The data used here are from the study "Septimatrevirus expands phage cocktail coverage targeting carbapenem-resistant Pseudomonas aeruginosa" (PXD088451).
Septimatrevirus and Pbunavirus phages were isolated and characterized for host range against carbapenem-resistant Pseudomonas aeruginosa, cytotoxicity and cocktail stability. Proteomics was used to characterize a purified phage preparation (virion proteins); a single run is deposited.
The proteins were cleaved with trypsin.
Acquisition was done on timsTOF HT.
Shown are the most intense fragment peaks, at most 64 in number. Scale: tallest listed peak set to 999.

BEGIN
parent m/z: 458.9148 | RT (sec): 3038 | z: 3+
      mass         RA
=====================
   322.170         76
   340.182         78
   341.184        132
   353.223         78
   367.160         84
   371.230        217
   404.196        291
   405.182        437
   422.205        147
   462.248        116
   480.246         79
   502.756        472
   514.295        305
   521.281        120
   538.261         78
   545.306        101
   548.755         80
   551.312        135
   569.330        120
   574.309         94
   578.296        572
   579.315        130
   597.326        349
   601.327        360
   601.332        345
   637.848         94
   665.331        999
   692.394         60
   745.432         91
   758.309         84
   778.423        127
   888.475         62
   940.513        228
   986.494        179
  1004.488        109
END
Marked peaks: 422.205 [y3], 521.281 [y4], 578.296 [y5], 665.331 [y6], 778.423 [y7], 1004.488 [y9], 502.756 [y9 2+], 371.230 [b4], 597.326 [b6], 404.196 [y3-H2O], 405.182 [y3-NH3], 601.332 [y6-CH4SO], 940.513 [y9-CH4SO], 986.494 [y9-H2O], 353.223 [b4-H2O], 579.315 [b6-H2O], 692.394 [b7-H2O], 569.330 [a6]
Proposed peptide: IVSAPELSGVQM(ox)K [near certain]
Theoretical neutral mass: 1373.7225 Da; Precursor error: +0.1 ppm; Bond coverage: 6 of 12; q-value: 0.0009; Precursor neutral mass: 1373.723 Da